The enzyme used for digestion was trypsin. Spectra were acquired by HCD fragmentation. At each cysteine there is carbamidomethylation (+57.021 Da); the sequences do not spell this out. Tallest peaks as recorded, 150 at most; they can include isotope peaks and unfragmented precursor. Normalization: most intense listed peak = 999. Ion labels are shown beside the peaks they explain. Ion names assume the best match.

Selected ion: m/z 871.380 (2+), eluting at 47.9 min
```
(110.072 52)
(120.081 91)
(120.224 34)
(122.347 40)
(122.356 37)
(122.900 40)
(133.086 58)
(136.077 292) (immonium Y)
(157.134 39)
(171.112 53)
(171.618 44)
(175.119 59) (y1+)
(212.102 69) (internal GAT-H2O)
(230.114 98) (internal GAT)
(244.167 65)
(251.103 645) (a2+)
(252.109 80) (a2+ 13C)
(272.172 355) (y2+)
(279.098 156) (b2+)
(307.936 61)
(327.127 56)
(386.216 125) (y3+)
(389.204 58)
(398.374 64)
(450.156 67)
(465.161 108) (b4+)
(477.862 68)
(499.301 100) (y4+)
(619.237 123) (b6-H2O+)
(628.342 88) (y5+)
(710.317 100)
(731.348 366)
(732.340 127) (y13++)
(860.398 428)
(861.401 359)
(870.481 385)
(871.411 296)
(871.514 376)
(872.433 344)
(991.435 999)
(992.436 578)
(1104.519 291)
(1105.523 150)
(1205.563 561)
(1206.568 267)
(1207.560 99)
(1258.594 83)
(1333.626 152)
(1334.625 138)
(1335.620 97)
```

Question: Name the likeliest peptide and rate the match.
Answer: DYEGATLM[Oxidation]GCELNPR
Confidence: 99%

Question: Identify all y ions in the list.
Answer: y1, y2, y3, y4, y5 and y13.

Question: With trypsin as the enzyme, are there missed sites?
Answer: No missed sites.